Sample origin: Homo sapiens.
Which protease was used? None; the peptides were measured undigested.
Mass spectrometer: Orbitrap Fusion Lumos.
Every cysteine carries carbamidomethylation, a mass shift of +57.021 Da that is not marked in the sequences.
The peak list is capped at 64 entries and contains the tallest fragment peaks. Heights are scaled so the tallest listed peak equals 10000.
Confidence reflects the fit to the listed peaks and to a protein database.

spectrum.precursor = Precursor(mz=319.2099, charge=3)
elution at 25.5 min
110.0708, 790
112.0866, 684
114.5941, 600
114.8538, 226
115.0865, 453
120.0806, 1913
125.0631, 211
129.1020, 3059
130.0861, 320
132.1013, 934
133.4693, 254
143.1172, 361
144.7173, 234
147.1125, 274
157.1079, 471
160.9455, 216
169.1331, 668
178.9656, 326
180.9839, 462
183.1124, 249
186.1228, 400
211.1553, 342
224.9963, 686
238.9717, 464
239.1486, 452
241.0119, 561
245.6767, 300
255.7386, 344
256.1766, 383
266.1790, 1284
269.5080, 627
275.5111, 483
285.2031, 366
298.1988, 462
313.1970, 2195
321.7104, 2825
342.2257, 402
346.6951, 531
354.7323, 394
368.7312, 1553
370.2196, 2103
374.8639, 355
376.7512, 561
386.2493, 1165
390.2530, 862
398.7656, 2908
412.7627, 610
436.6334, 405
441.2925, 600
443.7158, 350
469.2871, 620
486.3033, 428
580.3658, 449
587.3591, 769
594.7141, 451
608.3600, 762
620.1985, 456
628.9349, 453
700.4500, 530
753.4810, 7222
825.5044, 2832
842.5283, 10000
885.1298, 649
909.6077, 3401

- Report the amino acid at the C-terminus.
  Leucine or isoleucine [L/I].

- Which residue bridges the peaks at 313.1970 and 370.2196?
  The gap comes to 57.0226. The residue that fits is glycine (G), residue mass 57.0215.

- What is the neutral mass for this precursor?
  The expression (m/z − 1.00728) × 3 evaluates to 954.608 Da.

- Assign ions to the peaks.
  132.10 (y1), 700.45 (y7), 256.18 (b2), 313.20 (b3), 370.22 (b4), 469.29 (b5), 753.48 (b7), 412.76 (b8²⁺), 239.15 (b2-NH3), 120.08 (b2-NH3²⁺), 608.36 (b6-NH3), 368.73 (b7-NH3²⁺), 285.20 (a3), 342.23 (a4), 441.29 (a5), 112.09 (imm R-NH3)

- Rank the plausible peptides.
  RVGGVRKAL, probability 99%

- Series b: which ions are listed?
  b2, b3, b4, b5, b7 and b8.

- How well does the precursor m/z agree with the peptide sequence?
  We calculate m/z 319.2102, so the error is -0.8 ppm.